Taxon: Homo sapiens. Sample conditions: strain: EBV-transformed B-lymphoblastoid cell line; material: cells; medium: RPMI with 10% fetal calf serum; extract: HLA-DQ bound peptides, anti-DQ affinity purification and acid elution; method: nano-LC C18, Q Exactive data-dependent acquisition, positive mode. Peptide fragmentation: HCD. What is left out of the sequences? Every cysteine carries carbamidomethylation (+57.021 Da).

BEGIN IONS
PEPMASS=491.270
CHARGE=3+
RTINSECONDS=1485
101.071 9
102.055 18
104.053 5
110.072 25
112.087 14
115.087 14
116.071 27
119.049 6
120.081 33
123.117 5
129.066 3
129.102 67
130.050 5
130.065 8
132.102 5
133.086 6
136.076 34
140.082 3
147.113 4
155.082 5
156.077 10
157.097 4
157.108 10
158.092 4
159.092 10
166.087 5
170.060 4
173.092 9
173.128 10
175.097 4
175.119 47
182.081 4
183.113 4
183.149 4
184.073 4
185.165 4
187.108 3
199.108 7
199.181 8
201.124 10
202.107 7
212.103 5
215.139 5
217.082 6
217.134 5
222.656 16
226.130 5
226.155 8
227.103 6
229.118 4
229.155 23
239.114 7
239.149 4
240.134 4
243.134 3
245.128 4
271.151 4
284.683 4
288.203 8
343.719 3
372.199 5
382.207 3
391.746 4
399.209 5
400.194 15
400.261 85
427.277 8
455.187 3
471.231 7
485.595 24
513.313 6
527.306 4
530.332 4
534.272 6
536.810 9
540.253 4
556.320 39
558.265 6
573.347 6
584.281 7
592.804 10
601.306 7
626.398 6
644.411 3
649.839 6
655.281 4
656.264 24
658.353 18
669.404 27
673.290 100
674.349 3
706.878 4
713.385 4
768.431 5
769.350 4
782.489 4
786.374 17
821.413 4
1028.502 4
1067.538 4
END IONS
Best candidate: RNEASDLLERLR - 99%
Elemental formula: C60H106N22O21
Theoretical neutral mass: 1470.7903 Da
Intensity explained: 53%
Protein match: Low affinity immunoglobulin epsilon Fc receptor (FCER2, P06734)
Protein positions: 131-142
Species: Homo sapiens
Order not fixed by the main ion series: none
Assignments:
175.119: y1 +R
288.203: y2 +L
222.656: y3^2 +R
573.347: y4 +E
343.719: y5^2 +L
400.261: y6^2 +L
536.810: y9^2 +ASD
658.353: y11^2 +NE
271.151: b2 +RN
400.194: b3 +E
471.231: b4 +A
558.265: b5 +S
673.290: b6 +D
786.374: b7 +L
1028.502: b9 +LE
592.804: b10^2 +R
157.108: y1-H2O
158.092: y1-NH3
427.277: y3-NH3
556.320: y4-NH3
669.404: y5-NH3
782.489: y6-NH3
391.746: y6-NH3^2
649.839: y11-NH3^2
540.253: b5-H2O
655.281: b6-H2O
656.264: b6-NH3
769.350: b7-NH3
372.199: a3
485.595: p-NH3^3
201.124: internal DL-CO
215.139: internal LE-CO
229.118: internal DL
243.134: internal LE
102.055: imm. E
112.087: imm. R-NH3